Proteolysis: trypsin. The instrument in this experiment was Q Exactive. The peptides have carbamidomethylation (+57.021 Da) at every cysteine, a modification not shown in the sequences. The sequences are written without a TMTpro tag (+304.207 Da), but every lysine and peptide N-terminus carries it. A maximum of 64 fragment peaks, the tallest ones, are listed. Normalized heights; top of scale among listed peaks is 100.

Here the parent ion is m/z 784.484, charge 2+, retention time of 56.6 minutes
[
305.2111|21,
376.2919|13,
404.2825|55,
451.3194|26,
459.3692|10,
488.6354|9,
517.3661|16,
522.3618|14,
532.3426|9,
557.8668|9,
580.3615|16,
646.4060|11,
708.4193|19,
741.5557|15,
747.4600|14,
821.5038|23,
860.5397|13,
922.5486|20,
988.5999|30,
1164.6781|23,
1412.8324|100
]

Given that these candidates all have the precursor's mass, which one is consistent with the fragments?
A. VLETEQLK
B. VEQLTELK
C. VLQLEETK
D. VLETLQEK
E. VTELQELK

Choose D, VLETLQEK.

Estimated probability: 99%
Labelled peaks:
451.3194	y1 +K
580.3615	y2 +E
708.4193	y3 +Q
821.5038	y4 +L
922.5486	y5 +T
1164.6781	y7 +LE
404.2825	b1 +V
517.3661	b2 +L
646.4060	b3 +E
747.4600	b4 +T
860.5397	b5 +L
988.5999	b6 +Q